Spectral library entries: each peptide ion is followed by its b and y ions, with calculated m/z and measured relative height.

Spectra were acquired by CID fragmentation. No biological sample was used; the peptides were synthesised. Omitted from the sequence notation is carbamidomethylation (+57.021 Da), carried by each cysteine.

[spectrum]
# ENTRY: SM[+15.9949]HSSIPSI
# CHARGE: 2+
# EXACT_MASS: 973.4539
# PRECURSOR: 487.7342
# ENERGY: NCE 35
{316.187, 100%} "y3" | {659.282, 95%} "b6" | {422.187, 13%} "b8(2+)" | {219.134, 5%} "y2" |
{378.671, 5%} "b7(2+)" | {843.367, 4%} "b8" | {756.334, 2%} "b7" | {546.198, 2%} "b5" |
{429.271, 1%} "y4" | {459.166, 1%} "b4" | {603.335, 1%} "y6" | {372.134, 1%} "b3" |
{740.394, 1%} "y7" | {235.075, 1%} "b2" | {516.303, 1%} "y5" | {370.701, 1%} "y7(2+)" |
{230.086, 1%} "b4(2+)" | {444.218, 1%} "y8(2+)"

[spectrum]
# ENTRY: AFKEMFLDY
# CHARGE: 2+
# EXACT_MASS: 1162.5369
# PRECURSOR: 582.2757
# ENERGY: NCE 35
{867.443, 100%} "b7" | {982.470, 75%} "b8" | {297.108, 62%} "y2" | {607.291, 57%} "b5" |
{557.261, 56%} "y4" | {491.739, 49%} "b8(2+)" | {945.439, 46%} "y7" | {754.359, 45%} "b6" |
{182.081, 22%} "y1" | {410.192, 19%} "y3" | {817.344, 17%} "y6" | {219.113, 10%} "b2" |
{476.250, 7%} "b4" | {688.301, 5%} "y5" | {347.208, 5%} "b3" | {546.757, 4%} "y8(2+)" |
{434.225, 2%} "b7(2+)" | {1092.507, 1%} "y8" | {473.223, 1%} "y7(2+)"

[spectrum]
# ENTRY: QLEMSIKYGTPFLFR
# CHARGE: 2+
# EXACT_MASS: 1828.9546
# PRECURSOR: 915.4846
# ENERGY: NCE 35
{1000.525, 100%} "y8" | {837.462, 73%} "y7" | {1128.620, 68%} "y9" | {679.393, 40%} "y5" |
{851.455, 26%} "y14(2+)" | {780.440, 24%} "y6" | {730.392, 23%} "y12(2+)" | {1328.736, 19%} "y11" |
{794.913, 19%} "y13(2+)" | {1241.704, 18%} "y10" | {993.507, 14%} "b8" | {1151.577, 8%} "b10" |
{1459.777, 8%} "y12" | {702.349, 8%} "b6" | {589.265, 6%} "b5" | {830.444, 6%} "b7" |
{371.193, 6%} "b3" | {564.814, 6%} "y9(2+)" | {1588.819, 5%} "y13" | {1050.529, 5%} "b9" |
{664.872, 4%} "y11(2+)" | {502.233, 3%} "b4" | {1655.850, 3%} "b14" | {322.187, 3%} "y2" |
{435.271, 2%} "y3" | {621.356, 2%} "y10(2+)" | {582.340, 2%} "y4" | {828.429, 2%} "b14(2+)" |
{1508.782, 1%} "b13" | {419.235, 1%} "y7(2+)" | {1395.698, 1%} "b12" | {754.895, 1%} "b13(2+)" |
{698.352, 1%} "b12(2+)" | {576.292, 1%} "b10(2+)" | {497.257, 1%} "b8(2+)" | {1248.629, 1%} "b11" |
{1701.903, 1%} "y14"

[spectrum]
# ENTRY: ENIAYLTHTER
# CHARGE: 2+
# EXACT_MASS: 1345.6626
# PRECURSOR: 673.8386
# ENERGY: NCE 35
{919.463, 100%} "y7" | {643.316, 96%} "y5" | {756.400, 95%} "y6" | {990.500, 78%} "y8" |
{542.268, 45%} "y4" | {552.296, 27%} "y9(2+)" | {405.209, 20%} "y3" | {495.754, 19%} "y8(2+)" |
{244.093, 16%} "b2" | {357.177, 16%} "b3" | {591.277, 13%} "b5" | {460.235, 11%} "y7(2+)" |
{1103.584, 10%} "y9" | {428.214, 9%} "b4" | {704.361, 8%} "b6" | {609.317, 8%} "y10(2+)" |
{942.468, 6%} "b8" | {1172.558, 6%} "b10" | {805.409, 4%} "b7" | {304.162, 4%} "y2" |
{1043.516, 4%} "b9" | {378.704, 2%} "y6(2+)" | {322.162, 1%} "y5(2+)" | {586.783, 1%} "b10(2+)" |
{522.261, 1%} "b9(2+)" | {1217.627, 1%} "y10"

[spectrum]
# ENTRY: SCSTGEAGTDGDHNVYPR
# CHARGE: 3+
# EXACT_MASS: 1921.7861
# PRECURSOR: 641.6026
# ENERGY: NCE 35
{838.369, 100%} "y16(2+)" | {744.329, 26%} "y14(2+)" | {744.786, 26%} "b15(2+)" | {615.779, 13%} "y11(2+)" |
{794.853, 12%} "y15(2+)" | {651.297, 9%} "y12(2+)" | {248.070, 7%} "b2" | {715.818, 7%} "y13(2+)" |
{479.230, 4%} "y8(2+)" | {587.268, 3%} "y10(2+)" | {435.235, 3%} "y3" | {536.744, 3%} "y9(2+)" |
{335.102, 2%} "b3" | {622.214, 2%} "b6" | {272.172, 1%} "y2" | {851.320, 1%} "b9" |
{436.150, 1%} "b4" | {785.405, 1%} "y6" | {693.251, 1%} "b7" | {393.206, 1%} "y6(2+)" |
{957.454, 1%} "y8" | {966.347, 1%} "b10" | {648.346, 1%} "y5" | {534.303, 1%} "y4" |
{493.171, 1%} "b5" | {450.720, 1%} "y7(2+)" | {750.272, 1%} "b8" | {918.384, 1%} "y17(2+)" |
{1072.481, 1%} "y9" | {1230.550, 1%} "y11" | {826.318, 1%} "b16(2+)" | {1023.368, 1%} "b11" |
{695.252, 1%} "b14(2+)" | {1138.395, 1%} "b12" | {874.844, 1%} "b17(2+)" | {900.432, 1%} "y7" |
{218.121, 1%} "y3(2+)" | {1173.528, 1%} "y10" | {1488.566, 1%} "b15"

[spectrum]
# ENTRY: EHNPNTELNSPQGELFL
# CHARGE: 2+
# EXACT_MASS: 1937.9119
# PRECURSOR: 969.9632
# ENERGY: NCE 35
{904.416, 100%} "b16(2+)" | {822.338, 80%} "b7" | {830.882, 63%} "b15(2+)" | {803.430, 55%} "y7" |
{890.462, 42%} "y8" | {1136.497, 38%} "b10" | {1049.465, 34%} "b9" | {935.422, 33%} "b8" |
{1117.589, 20%} "y10" | {1004.505, 20%} "y9" | {774.340, 15%} "b14(2+)" | {1361.608, 12%} "b12" |
{905.442, 10%} "y16(2+)" | {1547.672, 9%} "b14" | {1246.631, 8%} "y11" | {693.295, 7%} "b6" |
{1347.679, 7%} "y12" | {1558.775, 6%} "y14" | {1660.756, 4%} "b15" | {592.247, 3%} "b5" |
{381.152, 3%} "b3" | {1672.818, 3%} "y15" | {1233.549, 3%} "b11" | {578.318, 3%} "y5" |
{525.236, 2%} "b9(2+)" | {392.254, 2%} "y3" | {1418.630, 2%} "b13" | {617.278, 2%} "b11(2+)" |
{706.377, 2%} "y6" | {521.297, 1%} "y4" | {568.752, 1%} "b10(2+)" | {279.170, 1%} "y2"

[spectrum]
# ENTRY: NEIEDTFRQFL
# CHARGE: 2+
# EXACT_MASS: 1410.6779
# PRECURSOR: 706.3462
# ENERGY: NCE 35
{640.799, 100%} "b10(2+)" | {567.265, 42%} "b9(2+)" | {1055.516, 40%} "y8" | {1133.522, 31%} "b9" |
{357.177, 26%} "b3" | {1005.464, 23%} "b8" | {926.473, 23%} "y7" | {563.330, 23%} "y4" |
{1168.600, 21%} "y9" | {244.093, 13%} "b2" | {811.446, 12%} "y6" | {584.803, 12%} "y9(2+)" |
{279.170, 11%} "y2" | {486.219, 9%} "b4" | {601.246, 8%} "b5" | {849.362, 6%} "b7" |
{710.398, 5%} "y5" | {407.229, 5%} "y3" | {649.325, 4%} "y10(2+)" | {503.235, 3%} "b8(2+)" |
{1280.591, 2%} "b10" | {528.261, 1%} "y8(2+)" | {406.227, 1%} "y6(2+)" | {1297.642, 1%} "y10"

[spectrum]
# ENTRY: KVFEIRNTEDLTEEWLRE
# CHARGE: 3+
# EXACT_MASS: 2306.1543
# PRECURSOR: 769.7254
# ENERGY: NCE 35
{1040.503, 100%} "y16(2+)" | {1090.037, 73%} "y17(2+)" | {616.817, 27%} "b10(2+)" | {902.447, 22%} "y14(2+)" |
{962.458, 19%} "y7" | {861.410, 17%} "y6" | {732.367, 17%} "y5" | {673.359, 16%} "b11(2+)" |
{603.325, 15%} "y4" | {1075.542, 14%} "y8" | {723.883, 13%} "b12(2+)" | {966.969, 13%} "y15(2+)" |
{852.926, 12%} "b14(2+)" | {1002.507, 8%} "b16(2+)" | {788.404, 7%} "b13(2+)" | {845.905, 6%} "y13(2+)" |
{1190.569, 6%} "y9" | {417.246, 4%} "y3" | {945.965, 4%} "b15(2+)" | {304.162, 4%} "y2" |
{559.304, 4%} "b9(2+)" | {710.833, 3%} "y11(2+)" | {660.309, 2%} "y10(2+)" | {504.282, 2%} "b4" |
{1232.627, 2%} "b10" | {1117.600, 1%} "b9" | {988.557, 1%} "b8" | {494.782, 1%} "b8(2+)" |
{1345.711, 1%} "b11" | {1319.611, 1%} "y10" | {887.510, 1%} "b7" | {375.239, 1%} "b3" |
{538.275, 1%} "y8(2+)" | {444.259, 1%} "b7(2+)" | {228.171, 1%} "b2" | {773.467, 1%} "b6" |
{481.733, 1%} "y7(2+)" | {387.237, 1%} "b6(2+)" | {1534.702, 1%} "y12" | {431.209, 1%} "y6(2+)" |
{302.166, 1%} "y4(2+)" | {1420.659, 1%} "y11" | {1446.759, 1%} "b12" | {309.186, 1%} "b5(2+)" |
{1575.801, 1%} "b13" | {1704.844, 1%} "b14"

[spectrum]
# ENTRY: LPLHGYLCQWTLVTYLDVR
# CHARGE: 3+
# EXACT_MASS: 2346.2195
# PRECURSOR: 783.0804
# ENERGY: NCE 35
{766.409, 100%} "y6" | {865.478, 50%} "y7" | {685.340, 41%} "b11(2+)" | {665.362, 39%} "y5" |
{741.882, 36%} "b12(2+)" | {978.562, 23%} "y8" | {980.013, 21%} "b16(2+)" | {1037.527, 21%} "b17(2+)" |
{923.471, 19%} "b15(2+)" | {634.816, 19%} "b10(2+)" | {1079.609, 18%} "y9" | {841.940, 18%} "b14(2+)" |
{502.298, 16%} "y4" | {274.187, 15%} "y2" | {1012.507, 15%} "y16(2+)" | {681.372, 13%} "b6" |
{833.935, 13%} "y13(2+)" | {389.214, 10%} "y3" | {915.466, 9%} "y14(2+)" | {1087.061, 8%} "b18(2+)" |
{954.487, 8%} "b8" | {633.348, 8%} "y10(2+)" | {1082.545, 8%} "b9" | {540.308, 6%} "y9(2+)" |
{794.456, 6%} "b7" | {518.309, 6%} "b5" | {541.776, 6%} "b9(2+)" | {1268.625, 6%} "b10" |
{1069.049, 4%} "y17(2+)" | {461.287, 4%} "b4" | {433.243, 4%} "y7(2+)" | {1265.689, 4%} "y10" |
{1117.575, 3%} "y18(2+)" | {341.190, 2%} "b6(2+)" | {324.228, 2%} "b3" | {231.147, 2%} "b4(2+)" |
{1369.672, 2%} "b11" | {1393.747, 1%} "y11" | {333.184, 1%} "y5(2+)" | {1482.756, 1%} "b12" |
{1581.825, 1%} "b13" | {1666.862, 1%} "y13" | {777.393, 1%} "y12(2+)"

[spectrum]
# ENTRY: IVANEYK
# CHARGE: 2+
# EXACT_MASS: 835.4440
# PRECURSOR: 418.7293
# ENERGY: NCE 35
{624.299, 100%} "y5" | {213.160, 29%} "b2" | {723.367, 7%} "y6" | {310.176, 6%} "y2" |
{553.262, 3%} "y4" | {527.282, 3%} "b5" | {284.197, 2%} "b3" | {690.346, 1%} "b6" |
{439.219, 1%} "y3" | {362.187, 1%} "y6(2+)" | {147.113, 1%} "y1" | {398.240, 1%} "b4" |
{312.653, 1%} "y5(2+)"

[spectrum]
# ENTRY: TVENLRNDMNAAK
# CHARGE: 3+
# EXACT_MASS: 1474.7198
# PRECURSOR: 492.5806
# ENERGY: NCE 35
{638.309, 100%} "y11(2+)" | {201.123, 6%} "b2" | {629.796, 5%} "b11(2+)" | {687.843, 4%} "y12(2+)" |
{573.788, 3%} "y10(2+)" | {444.209, 2%} "b4" | {460.224, 1%} "y8(2+)" | {516.766, 1%} "y9(2+)" |
{471.736, 1%} "b8(2+)" | {414.222, 1%} "b7(2+)" | {763.340, 1%} "y7" | {534.270, 1%} "y5" |
{403.230, 1%} "y4" | {202.119, 1%} "y4(2+)" | {557.293, 1%} "b5" | {665.314, 1%} "b12(2+)" |
{357.201, 1%} "b6(2+)" | {649.297, 1%} "y6" | {330.166, 1%} "b3" | {594.277, 1%} "b10(2+)" |
{713.394, 1%} "b6" | {537.256, 1%} "b9(2+)" | {382.174, 1%} "y7(2+)" | {147.113, 1%} "y1" |
{325.152, 1%} "y6(2+)" | {289.187, 1%} "y3" | {827.437, 1%} "b7" | {218.150, 1%} "y2" |
{942.464, 1%} "b8" | {145.097, 1%} "y3(2+)" | {1073.504, 1%} "b9"

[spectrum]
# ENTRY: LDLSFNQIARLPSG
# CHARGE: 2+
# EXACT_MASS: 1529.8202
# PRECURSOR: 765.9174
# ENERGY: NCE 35
{1271.711, 100%} "b11" | {529.309, 34%} "y5" | {1158.627, 31%} "b10" | {260.124, 28%} "y3" |
{600.346, 28%} "y6" | {579.817, 23%} "b10(2+)" | {728.401, 17%} "b13(2+)" | {684.885, 15%} "b12(2+)" |
{1002.525, 13%} "b9" | {713.430, 13%} "y7" | {373.208, 13%} "y4" | {955.532, 12%} "y9" |
{931.488, 8%} "b8" | {651.862, 6%} "y12(2+)" | {636.359, 6%} "b11(2+)" | {1102.600, 5%} "y10" |
{818.404, 5%} "b7" | {841.489, 5%} "y8" | {1189.632, 5%} "y11" | {690.346, 3%} "b6" |
{576.303, 2%} "b5" | {595.320, 2%} "y11(2+)" | {429.234, 1%} "b4" | {342.202, 1%} "b3" |
{709.375, 1%} "y13(2+)" | {551.804, 1%} "y10(2+)" | {1302.716, 1%} "y12" | {229.118, 1%} "b2" |
{478.270, 1%} "y9(2+)" | {357.219, 1%} "y7(2+)" | {421.248, 1%} "y8(2+)" | {1417.743, 1%} "y13" |
{1368.763, 1%} "b12"

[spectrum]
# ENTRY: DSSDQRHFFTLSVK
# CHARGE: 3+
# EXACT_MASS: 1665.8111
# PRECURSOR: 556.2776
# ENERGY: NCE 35
{547.345, 100%} "y5" | {732.883, 92%} "y12(2+)" | {711.326, 89%} "b12(2+)" | {694.413, 67%} "y6" |
{631.854, 55%} "y10(2+)" | {487.210, 41%} "b8(2+)" | {689.285, 39%} "b6" | {689.367, 39%} "y11(2+)" |
{413.676, 30%} "b7(2+)" | {826.344, 27%} "b7" | {611.268, 26%} "b10(2+)" | {841.482, 25%} "y7" |
{405.125, 18%} "b4" | {489.774, 14%} "y8(2+)" | {667.810, 12%} "b11(2+)" | {203.066, 11%} "b2" |
{446.297, 10%} "y4" | {760.860, 10%} "b13(2+)" | {776.399, 10%} "y13(2+)" | {333.213, 8%} "y3" |
{246.181, 7%} "y2" | {973.412, 3%} "b8" | {347.710, 3%} "y6(2+)" | {274.176, 2%} "y5(2+)" |
{978.541, 2%} "y8" | {290.098, 1%} "b3" | {345.146, 1%} "b6(2+)" | {1120.481, 1%} "b9" |
{167.110, 1%} "y3(2+)" | {1134.642, 1%} "y9" | {1334.612, 1%} "b11" | {1221.528, 1%} "b10" |
{1262.700, 1%} "y10"